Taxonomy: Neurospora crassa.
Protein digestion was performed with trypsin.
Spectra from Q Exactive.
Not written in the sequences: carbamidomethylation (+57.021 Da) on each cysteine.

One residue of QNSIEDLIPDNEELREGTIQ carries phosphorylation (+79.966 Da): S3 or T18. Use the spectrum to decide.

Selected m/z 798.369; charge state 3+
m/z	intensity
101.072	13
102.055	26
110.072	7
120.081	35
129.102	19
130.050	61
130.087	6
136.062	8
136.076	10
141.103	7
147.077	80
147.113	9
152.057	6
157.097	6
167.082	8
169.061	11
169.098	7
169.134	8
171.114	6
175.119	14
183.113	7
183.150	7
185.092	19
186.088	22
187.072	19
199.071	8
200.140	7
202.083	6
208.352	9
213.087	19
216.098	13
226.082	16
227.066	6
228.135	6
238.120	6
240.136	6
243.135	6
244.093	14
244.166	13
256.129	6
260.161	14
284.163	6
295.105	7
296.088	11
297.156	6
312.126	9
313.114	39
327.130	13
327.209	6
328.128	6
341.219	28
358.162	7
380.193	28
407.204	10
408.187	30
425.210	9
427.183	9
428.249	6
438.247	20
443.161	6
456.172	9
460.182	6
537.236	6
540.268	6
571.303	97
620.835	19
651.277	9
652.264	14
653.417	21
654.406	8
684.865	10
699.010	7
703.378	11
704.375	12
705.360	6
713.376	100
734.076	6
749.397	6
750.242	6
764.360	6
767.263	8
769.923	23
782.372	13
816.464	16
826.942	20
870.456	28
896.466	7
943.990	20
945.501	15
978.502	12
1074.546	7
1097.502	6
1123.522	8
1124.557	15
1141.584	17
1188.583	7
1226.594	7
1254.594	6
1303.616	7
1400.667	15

y7 at 816.464, y8 at 945.501 and y12 at 1400.667 can be explained by S3 but not by T18. The modification resides on S3; written in full, QNS[Phospho]IEDLIPDNEELREGTIQ.

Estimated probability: 99%
Interpreted peaks:
147.077 y1
260.161 y2
703.378 y6
816.464 y7
945.501 y8
1074.546 y9
1188.583 y10
1303.616 y11
1400.667 y12
767.263 b6
130.050 y1-NH3
243.135 y2-NH3
226.082 b2-NH3
750.242 b6-NH3
782.372 b7-H3PO4
101.072 a1
327.130 internal PDN
358.162 internal IED
456.172 internal PDNE
102.055 Imm-E